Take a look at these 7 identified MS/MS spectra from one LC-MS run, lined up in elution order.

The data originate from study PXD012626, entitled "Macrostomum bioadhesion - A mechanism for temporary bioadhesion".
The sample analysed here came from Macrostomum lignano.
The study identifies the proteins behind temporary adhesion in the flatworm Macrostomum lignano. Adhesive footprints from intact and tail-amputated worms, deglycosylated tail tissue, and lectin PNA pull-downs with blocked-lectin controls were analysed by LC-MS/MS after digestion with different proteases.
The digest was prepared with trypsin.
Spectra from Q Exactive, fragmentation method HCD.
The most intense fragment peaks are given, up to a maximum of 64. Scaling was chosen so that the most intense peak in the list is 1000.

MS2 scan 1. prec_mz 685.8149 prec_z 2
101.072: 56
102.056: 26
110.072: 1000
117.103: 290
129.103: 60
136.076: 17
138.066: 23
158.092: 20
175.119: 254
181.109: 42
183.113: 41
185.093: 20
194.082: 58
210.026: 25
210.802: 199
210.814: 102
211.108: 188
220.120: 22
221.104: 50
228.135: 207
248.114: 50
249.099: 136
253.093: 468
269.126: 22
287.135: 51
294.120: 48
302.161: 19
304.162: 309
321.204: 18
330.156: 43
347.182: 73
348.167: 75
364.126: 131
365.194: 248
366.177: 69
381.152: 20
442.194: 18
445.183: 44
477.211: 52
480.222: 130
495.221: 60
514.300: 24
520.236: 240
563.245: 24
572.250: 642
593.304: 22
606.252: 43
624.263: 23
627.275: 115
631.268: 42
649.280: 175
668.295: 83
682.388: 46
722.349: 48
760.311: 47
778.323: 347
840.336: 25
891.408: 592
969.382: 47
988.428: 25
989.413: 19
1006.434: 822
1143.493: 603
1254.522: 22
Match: VQHDLEESEER (very high)
Precursor neutral mass: 1369.615 Da
Ions assigned:
101.072: 56 Q immonium
102.056: 26 E immonium
110.072: 1000 H immonium
117.103: 290 none
129.103: 60 none
136.076: 17 none
138.066: 23 none
158.092: 20 y1-NH3
175.119: 254 y1
181.109: 42 none
183.113: 41 none
185.093: 20 none
194.082: 58 none
210.026: 25 none
210.802: 199 none
210.814: 102 none
211.108: 188 b2-NH3
220.120: 22 none
221.104: 50 none
228.135: 207 b2
248.114: 50 none
249.099: 136 none
253.093: 468 int HD
269.126: 22 none
287.135: 51 y2-NH3
294.120: 48 none
302.161: 19 none
304.162: 309 y2
321.204: 18 none
330.156: 43 none
347.182: 73 b3-H2O
348.167: 75 b3-NH3
364.126: 131 none
365.194: 248 b3
366.177: 69 int HDL
381.152: 20 y6-NH3++
442.194: 18 none
445.183: 44 none
477.211: 52 none
480.222: 130 b4
495.221: 60 int HDLE
514.300: 24 none
520.236: 240 y4
563.245: 24 y9-H2O++
572.250: 642 y9++
593.304: 22 b5
606.252: 43 none
624.263: 23 none
627.275: 115 y10-H2O++
631.268: 42 y5-H2O
649.280: 175 y5
668.295: 83 none
682.388: 46 none
722.349: 48 b6
760.311: 47 y6-H2O
778.323: 347 y6
840.336: 25 none
891.408: 592 y7
969.382: 47 none
988.428: 25 y8-H2O
989.413: 19 y8-NH3
1006.434: 822 y8
1143.493: 603 y9
1254.522: 22 y10-NH3

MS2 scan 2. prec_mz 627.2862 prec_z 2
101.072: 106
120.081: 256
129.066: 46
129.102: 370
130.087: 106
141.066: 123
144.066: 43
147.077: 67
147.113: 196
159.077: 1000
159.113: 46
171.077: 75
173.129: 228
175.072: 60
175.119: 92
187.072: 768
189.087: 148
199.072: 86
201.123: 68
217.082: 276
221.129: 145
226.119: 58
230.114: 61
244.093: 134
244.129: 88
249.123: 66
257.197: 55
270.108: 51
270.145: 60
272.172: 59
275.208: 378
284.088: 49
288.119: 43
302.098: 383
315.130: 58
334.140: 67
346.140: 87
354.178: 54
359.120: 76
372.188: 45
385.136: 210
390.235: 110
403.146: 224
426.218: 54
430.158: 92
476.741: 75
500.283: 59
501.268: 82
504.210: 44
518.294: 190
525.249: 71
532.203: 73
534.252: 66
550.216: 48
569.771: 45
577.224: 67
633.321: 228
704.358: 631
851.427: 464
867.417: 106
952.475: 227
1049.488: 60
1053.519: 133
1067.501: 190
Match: DADTFADQDKK (very high)
Precursor neutral mass: 1252.558 Da
Ions assigned:
101.072: 106 Q immonium
120.081: 256 F immonium
129.066: 46 none
129.102: 370 y1-H2O
130.087: 106 y1-NH3
141.066: 123 none
144.066: 43 none
147.077: 67 none
147.113: 196 y1
159.077: 1000 a2
159.113: 46 none
171.077: 75 none
173.129: 228 none
175.072: 60 none
175.119: 92 none
187.072: 768 b2
189.087: 148 int DT-CO
199.072: 86 int DT-H2O
201.123: 68 none
217.082: 276 int DT
221.129: 145 int TF-CO
226.119: 58 none
230.114: 61 none
244.093: 134 int DQ
244.129: 88 int DK
249.123: 66 int TF
257.197: 55 y2-H2O
270.108: 51 int ADT-H2O
270.145: 60 none
272.172: 59 none
275.208: 378 y2
284.088: 49 b3-H2O
288.119: 43 int ADT
302.098: 383 b3
315.130: 58 int ADQ
334.140: 67 int FAD
346.140: 87 none
354.178: 54 none
359.120: 76 int DQD
372.188: 45 int QDK
385.136: 210 b4-H2O
390.235: 110 y3
403.146: 224 b4
426.218: 54 y7++
430.158: 92 int ADQD
476.741: 75 y8++
500.283: 59 y4-H2O
501.268: 82 y4-NH3
504.210: 44 none
518.294: 190 y4
525.249: 71 y9-H2O++
532.203: 73 b5-H2O
534.252: 66 y9++
550.216: 48 b5
569.771: 45 y10++
577.224: 67 none
633.321: 228 y5
704.358: 631 y6
851.427: 464 y7
867.417: 106 none
952.475: 227 y8
1049.488: 60 y9-H2O
1053.519: 133 none
1067.501: 190 y9

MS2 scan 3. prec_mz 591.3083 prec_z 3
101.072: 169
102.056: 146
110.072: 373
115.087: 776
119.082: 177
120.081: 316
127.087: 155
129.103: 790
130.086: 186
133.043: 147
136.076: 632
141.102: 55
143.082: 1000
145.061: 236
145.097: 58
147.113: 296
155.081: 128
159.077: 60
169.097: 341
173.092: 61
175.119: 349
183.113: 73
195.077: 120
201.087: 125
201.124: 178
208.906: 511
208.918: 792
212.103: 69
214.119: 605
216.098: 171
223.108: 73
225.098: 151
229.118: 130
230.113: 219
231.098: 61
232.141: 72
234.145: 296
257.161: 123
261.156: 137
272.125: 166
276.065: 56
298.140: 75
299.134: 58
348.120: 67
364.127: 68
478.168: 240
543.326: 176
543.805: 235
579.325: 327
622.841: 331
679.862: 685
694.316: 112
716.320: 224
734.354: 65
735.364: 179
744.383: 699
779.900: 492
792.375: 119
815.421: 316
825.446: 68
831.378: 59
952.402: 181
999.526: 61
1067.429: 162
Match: AAAAENSAAASSARPLASR (very high)
Precursor neutral mass: 1770.903 Da
Ions assigned:
101.072: 169 none
102.056: 146 E immonium
110.072: 373 none
115.087: 776 a2
119.082: 177 none
120.081: 316 none
127.087: 155 none
129.103: 790 none
130.086: 186 none
133.043: 147 none
136.076: 632 none
141.102: 55 none
143.082: 1000 b2
145.061: 236 none
145.097: 58 none
147.113: 296 none
155.081: 128 none
159.077: 60 none
169.097: 341 none
173.092: 61 none
175.119: 349 y1
183.113: 73 none
195.077: 120 none
201.087: 125 none
201.124: 178 none
208.906: 511 none
208.918: 792 none
212.103: 69 int SAA-H2O
214.119: 605 b3
216.098: 171 none
223.108: 73 none
225.098: 151 none
229.118: 130 none
230.113: 219 int SAA
231.098: 61 none
232.141: 72 none
234.145: 296 none
257.161: 123 none
261.156: 137 none
272.125: 166 int AAE
276.065: 56 none
298.140: 75 none
299.134: 58 none
348.120: 67 none
364.127: 68 none
478.168: 240 none
543.326: 176 y5
543.805: 235 y11++
579.325: 327 y12++
622.841: 331 y13++
679.862: 685 y14++
694.316: 112 none
716.320: 224 none
734.354: 65 none
735.364: 179 none
744.383: 699 y15++
779.900: 492 y16++
792.375: 119 none
815.421: 316 y17++
825.446: 68 none
831.378: 59 none
952.402: 181 none
999.526: 61 none
1067.429: 162 none

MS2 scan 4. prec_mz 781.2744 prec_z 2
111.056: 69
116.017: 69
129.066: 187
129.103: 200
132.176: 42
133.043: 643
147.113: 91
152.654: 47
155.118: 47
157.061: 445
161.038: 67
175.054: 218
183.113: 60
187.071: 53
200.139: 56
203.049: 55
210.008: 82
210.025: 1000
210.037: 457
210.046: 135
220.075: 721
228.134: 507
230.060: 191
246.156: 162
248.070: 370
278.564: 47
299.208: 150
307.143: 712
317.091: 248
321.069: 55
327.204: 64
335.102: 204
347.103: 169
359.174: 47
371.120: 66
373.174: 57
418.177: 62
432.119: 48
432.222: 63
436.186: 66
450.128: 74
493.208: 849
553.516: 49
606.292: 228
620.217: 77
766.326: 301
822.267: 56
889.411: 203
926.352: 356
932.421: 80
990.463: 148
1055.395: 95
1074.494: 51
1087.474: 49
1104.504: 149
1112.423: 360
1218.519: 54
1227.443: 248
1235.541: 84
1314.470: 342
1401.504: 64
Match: C[+57.0215]SSDGEC[+57.0215]C[+57.0215]LGEC[+57.0215]K (very high)
Organism: Macrostomum lignano
Precursor neutral mass: 1560.534 Da
Ions assigned:
111.056: 69 none
116.017: 69 none
129.066: 187 none
129.103: 200 y1-H2O
132.176: 42 none
133.043: 643 a1
147.113: 91 y1
152.654: 47 none
155.118: 47 none
157.061: 445 none
161.038: 67 none
175.054: 218 none
183.113: 60 none
187.071: 53 int GE
200.139: 56 none
203.049: 55 none
210.008: 82 none
210.025: 1000 none
210.037: 457 none
210.046: 135 none
220.075: 721 a2
228.134: 507 none
230.060: 191 b2-H2O
246.156: 162 none
248.070: 370 b2
278.564: 47 none
299.208: 150 none
307.143: 712 y2
317.091: 248 b3-H2O
321.069: 55 int C[+57.0215]C[+57.0215]
327.204: 64 none
335.102: 204 b3
347.103: 169 int GEC[+57.0215]
359.174: 47 none
371.120: 66 none
373.174: 57 none
418.177: 62 y3-H2O
432.119: 48 b4-H2O
432.222: 63 none
436.186: 66 y3
450.128: 74 b4
493.208: 849 y4
553.516: 49 none
606.292: 228 y5
620.217: 77 none
766.326: 301 y6
822.267: 56 none
889.411: 203 none
926.352: 356 y7
932.421: 80 none
990.463: 148 none
1055.395: 95 y8
1074.494: 51 none
1087.474: 49 none
1104.504: 149 none
1112.423: 360 y9
1218.519: 54 none
1227.443: 248 y10
1235.541: 84 none
1314.470: 342 y11
1401.504: 64 y12

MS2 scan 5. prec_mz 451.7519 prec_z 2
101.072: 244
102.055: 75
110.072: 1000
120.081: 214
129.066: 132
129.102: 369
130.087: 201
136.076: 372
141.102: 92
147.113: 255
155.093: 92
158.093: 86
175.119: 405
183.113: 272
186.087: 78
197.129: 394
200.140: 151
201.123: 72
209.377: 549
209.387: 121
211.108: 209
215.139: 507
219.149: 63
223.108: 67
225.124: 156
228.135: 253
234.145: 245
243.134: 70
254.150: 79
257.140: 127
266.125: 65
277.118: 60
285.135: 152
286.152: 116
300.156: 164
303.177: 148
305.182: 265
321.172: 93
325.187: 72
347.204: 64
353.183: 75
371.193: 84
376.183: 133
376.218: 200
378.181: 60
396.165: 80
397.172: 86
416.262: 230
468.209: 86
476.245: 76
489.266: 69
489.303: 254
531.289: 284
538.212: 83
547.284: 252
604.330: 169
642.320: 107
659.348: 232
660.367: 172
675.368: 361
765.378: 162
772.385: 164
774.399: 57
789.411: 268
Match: LNADLAASK (very high)
Precursor neutral mass: 901.489 Da
Ions assigned:
101.072: 244 none
102.055: 75 none
110.072: 1000 none
120.081: 214 none
129.066: 132 none
129.102: 369 y1-H2O
130.087: 201 y1-NH3
136.076: 372 none
141.102: 92 none
147.113: 255 y1
155.093: 92 none
158.093: 86 none
175.119: 405 none
183.113: 272 none
186.087: 78 none
197.129: 394 none
200.140: 151 a2
201.123: 72 none
209.377: 549 none
209.387: 121 none
211.108: 209 b2-NH3
215.139: 507 none
219.149: 63 none
223.108: 67 none
225.124: 156 none
228.135: 253 b2
234.145: 245 y2
243.134: 70 none
254.150: 79 none
257.140: 127 none
266.125: 65 none
277.118: 60 none
285.135: 152 none
286.152: 116 none
300.156: 164 int ADL
303.177: 148 none
305.182: 265 y3
321.172: 93 none
325.187: 72 none
347.204: 64 none
353.183: 75 none
371.193: 84 int ADLA
376.183: 133 none
376.218: 200 y4
378.181: 60 none
396.165: 80 none
397.172: 86 b4-NH3
416.262: 230 none
468.209: 86 none
476.245: 76 none
489.266: 69 none
489.303: 254 y5
531.289: 284 none
538.212: 83 none
547.284: 252 none
604.330: 169 y6
642.320: 107 none
659.348: 232 none
660.367: 172 none
675.368: 361 y7
765.378: 162 none
772.385: 164 y8-NH3
774.399: 57 none
789.411: 268 y8

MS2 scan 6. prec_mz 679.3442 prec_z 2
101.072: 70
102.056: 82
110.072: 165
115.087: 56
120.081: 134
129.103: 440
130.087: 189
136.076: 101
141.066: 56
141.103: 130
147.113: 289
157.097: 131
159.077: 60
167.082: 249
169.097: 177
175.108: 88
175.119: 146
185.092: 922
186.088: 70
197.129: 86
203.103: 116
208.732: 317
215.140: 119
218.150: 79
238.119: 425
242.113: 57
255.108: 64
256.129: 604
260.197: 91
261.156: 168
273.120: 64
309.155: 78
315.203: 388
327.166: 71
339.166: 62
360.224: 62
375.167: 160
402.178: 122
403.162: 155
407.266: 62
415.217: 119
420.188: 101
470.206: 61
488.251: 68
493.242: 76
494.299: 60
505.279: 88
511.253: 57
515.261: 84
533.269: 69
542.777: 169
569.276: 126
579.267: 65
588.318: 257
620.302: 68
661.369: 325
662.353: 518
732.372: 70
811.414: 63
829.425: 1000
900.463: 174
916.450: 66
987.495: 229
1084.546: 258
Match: TTAPSAPGSPMVNK (very high)
Precursor neutral mass: 1356.674 Da
Ions assigned:
101.072: 70 none
102.056: 82 none
110.072: 165 none
115.087: 56 none
120.081: 134 none
129.103: 440 y1-H2O
130.087: 189 y1-NH3
136.076: 101 none
141.066: 56 int SA-H2O
141.103: 130 int AP-CO
147.113: 289 y1
157.097: 131 none
159.077: 60 int SA
167.082: 249 none
169.097: 177 int AP
175.108: 88 a2
175.119: 146 none
185.092: 922 b2-H2O
186.088: 70 none
197.129: 86 none
203.103: 116 b2
208.732: 317 none
215.140: 119 none
218.150: 79 none
238.119: 425 none
242.113: 57 int PGS
255.108: 64 none
256.129: 604 b3-H2O
260.197: 91 none
261.156: 168 y2
273.120: 64 none
309.155: 78 none
315.203: 388 none
327.166: 71 int APSA
339.166: 62 int PGSP
360.224: 62 y3
375.167: 160 none
402.178: 122 none
403.162: 155 none
407.266: 62 none
415.217: 119 y8++
420.188: 101 none
470.206: 61 int PGSPM
488.251: 68 none
493.242: 76 none
494.299: 60 none
505.279: 88 none
511.253: 57 b6-H2O
515.261: 84 none
533.269: 69 none
542.777: 169 y11++
569.276: 126 int PGSPMV
579.267: 65 none
588.318: 257 y5
620.302: 68 y13-NH3++
661.369: 325 none
662.353: 518 none
732.372: 70 y7
811.414: 63 y8-H2O
829.425: 1000 y8
900.463: 174 y9
916.450: 66 none
987.495: 229 y10
1084.546: 258 y11

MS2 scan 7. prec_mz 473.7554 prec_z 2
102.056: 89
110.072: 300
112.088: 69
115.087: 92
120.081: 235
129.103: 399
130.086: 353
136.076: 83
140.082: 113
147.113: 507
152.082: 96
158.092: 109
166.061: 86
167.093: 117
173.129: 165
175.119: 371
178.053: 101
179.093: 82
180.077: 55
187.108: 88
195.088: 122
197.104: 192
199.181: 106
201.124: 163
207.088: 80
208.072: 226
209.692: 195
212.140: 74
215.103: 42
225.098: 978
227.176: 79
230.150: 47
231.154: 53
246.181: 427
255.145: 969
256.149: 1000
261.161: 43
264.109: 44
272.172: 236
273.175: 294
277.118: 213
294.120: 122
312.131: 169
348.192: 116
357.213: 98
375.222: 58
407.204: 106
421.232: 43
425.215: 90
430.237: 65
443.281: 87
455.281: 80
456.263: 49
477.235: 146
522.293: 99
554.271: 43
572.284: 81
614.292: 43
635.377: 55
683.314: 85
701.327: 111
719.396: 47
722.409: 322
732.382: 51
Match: SHSLFEVK (very high)
Precursor neutral mass: 945.496 Da
Ions assigned:
102.056: 89 E immonium
110.072: 300 H immonium
112.088: 69 none
115.087: 92 none
120.081: 235 F immonium
129.103: 399 y1-H2O
130.086: 353 y1-NH3
136.076: 83 none
140.082: 113 none
147.113: 507 y1
152.082: 96 none
158.092: 109 none
166.061: 86 none
167.093: 117 none
173.129: 165 int SL-CO
175.119: 371 none
178.053: 101 none
179.093: 82 none
180.077: 55 none
187.108: 88 none
195.088: 122 none
197.104: 192 a2
199.181: 106 none
201.124: 163 int SL
207.088: 80 b2-H2O
208.072: 226 none
209.692: 195 none
212.140: 74 none
215.103: 42 none
225.098: 978 b2
227.176: 79 none
230.150: 47 none
231.154: 53 none
246.181: 427 y2
255.145: 969 none
256.149: 1000 none
261.161: 43 int LF
264.109: 44 none
272.172: 236 none
273.175: 294 none
277.118: 213 int FE
294.120: 122 b3-H2O
312.131: 169 b3
348.192: 116 int SLF
357.213: 98 y3-H2O
375.222: 58 y3
407.204: 106 b4-H2O
421.232: 43 y7-H2O++
425.215: 90 b4
430.237: 65 y7++
443.281: 87 none
455.281: 80 none
456.263: 49 none
477.235: 146 int SLFE
522.293: 99 y4
554.271: 43 b5-H2O
572.284: 81 b5
614.292: 43 none
635.377: 55 y5
683.314: 85 b6-H2O
701.327: 111 b6
719.396: 47 none
722.409: 322 y6
732.382: 51 none